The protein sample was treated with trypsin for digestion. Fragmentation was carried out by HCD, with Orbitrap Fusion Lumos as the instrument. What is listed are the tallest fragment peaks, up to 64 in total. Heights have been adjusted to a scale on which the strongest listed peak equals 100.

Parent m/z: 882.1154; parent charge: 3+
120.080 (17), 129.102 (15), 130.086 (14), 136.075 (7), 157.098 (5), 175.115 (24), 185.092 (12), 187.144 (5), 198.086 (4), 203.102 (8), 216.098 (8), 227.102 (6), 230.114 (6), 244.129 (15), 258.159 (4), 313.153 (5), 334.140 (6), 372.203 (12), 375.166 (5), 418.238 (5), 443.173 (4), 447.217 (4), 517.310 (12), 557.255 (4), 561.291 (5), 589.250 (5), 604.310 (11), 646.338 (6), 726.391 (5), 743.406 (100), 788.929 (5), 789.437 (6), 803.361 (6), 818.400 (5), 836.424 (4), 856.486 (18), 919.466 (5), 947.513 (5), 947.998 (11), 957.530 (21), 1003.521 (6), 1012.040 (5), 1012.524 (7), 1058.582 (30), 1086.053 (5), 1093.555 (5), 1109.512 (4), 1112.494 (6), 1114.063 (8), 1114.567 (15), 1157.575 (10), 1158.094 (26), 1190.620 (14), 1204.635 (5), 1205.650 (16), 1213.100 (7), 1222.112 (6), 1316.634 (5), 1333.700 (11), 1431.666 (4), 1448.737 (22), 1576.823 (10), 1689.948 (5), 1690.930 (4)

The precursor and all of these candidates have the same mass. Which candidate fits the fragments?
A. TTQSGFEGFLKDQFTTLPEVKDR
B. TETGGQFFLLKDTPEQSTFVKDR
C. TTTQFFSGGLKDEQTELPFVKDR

Candidate A. In terms of matched b and y ions, the counts are 18 for A, 3 for B and 4 for C.

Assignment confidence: 99%
Fragment assignments: 120.080 [imm(F)]; 185.092 [b2-H2O]; 198.086 [int. QS-H2O]; 203.102 [b2]; 216.098 [int. QS]; 227.102 [int. PE]; 230.114 [int. TQ]; 244.129 [int. KD]; 313.153 [b3-H2O]; 334.140 [int. GFE]; 372.203 [y6++]; 418.238 [y3]; 517.310 [y4]; 726.391 [y6-NH3]; 743.406 [y6]; 788.929 [y13++]; 789.437 [y13++ iso1]; 856.486 [y7]; 947.513 [y16++]; 957.530 [y8]; 1003.521 [y17-NH3++]; 1012.040 [y17++]; 1058.582 [y9]; 1114.063 [b20++]; 1114.567 [b20++ iso1]; 1157.575 [y20++]; 1205.650 [y10]; 1213.100 [y21-NH3++]; 1333.700 [y11]; 1448.737 [y12]; 1576.823 [y13]; 1689.948 [y14]